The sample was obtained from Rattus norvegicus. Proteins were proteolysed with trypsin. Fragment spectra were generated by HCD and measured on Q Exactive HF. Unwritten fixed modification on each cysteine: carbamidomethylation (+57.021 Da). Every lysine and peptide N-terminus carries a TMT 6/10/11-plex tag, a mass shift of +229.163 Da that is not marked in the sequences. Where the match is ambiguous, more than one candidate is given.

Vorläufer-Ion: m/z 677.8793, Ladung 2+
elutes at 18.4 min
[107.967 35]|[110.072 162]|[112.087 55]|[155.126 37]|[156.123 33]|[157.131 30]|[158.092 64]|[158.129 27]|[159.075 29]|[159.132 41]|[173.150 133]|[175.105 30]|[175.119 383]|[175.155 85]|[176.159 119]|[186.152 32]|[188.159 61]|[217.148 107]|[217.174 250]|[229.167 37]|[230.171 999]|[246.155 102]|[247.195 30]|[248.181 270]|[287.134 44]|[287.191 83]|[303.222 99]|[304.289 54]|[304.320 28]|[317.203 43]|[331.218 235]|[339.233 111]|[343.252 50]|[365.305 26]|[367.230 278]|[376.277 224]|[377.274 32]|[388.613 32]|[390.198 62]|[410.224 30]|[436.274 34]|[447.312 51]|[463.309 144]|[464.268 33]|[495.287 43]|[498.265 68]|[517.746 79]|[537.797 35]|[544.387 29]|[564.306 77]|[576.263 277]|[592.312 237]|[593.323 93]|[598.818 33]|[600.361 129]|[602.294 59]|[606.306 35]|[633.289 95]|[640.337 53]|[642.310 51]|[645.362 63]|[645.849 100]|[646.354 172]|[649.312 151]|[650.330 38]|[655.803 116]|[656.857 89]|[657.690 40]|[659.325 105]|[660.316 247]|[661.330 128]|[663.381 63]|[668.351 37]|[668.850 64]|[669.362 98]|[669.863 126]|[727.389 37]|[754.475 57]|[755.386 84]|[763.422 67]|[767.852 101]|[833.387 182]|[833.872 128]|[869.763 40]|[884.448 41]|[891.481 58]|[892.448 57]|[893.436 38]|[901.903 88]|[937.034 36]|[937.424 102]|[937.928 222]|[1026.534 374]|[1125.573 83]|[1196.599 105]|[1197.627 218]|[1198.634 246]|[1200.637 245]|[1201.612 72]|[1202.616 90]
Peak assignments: 376.277 (y1); 463.309 (y2); 600.361 (y3); 763.422 (y4); 891.481 (y5); 317.203 (b1); 464.268 (b2); 755.386 (b4); 892.448 (b5); 436.274 (a2); 727.389 (a4); 669.362 (p-NH3++); 110.072 (H immonium); 230.171 (intact tag); 669.863 (p-NH3++ isotope)
Possible sequences:
  SFQYHSK (0.90)
Formula: C57[13C]8H97N13[15N]2O16 | Monoisotopic mass: 1353.7447 Da | Bond coverage: 6 of 6 | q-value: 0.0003 | Species: Rattus norvegicus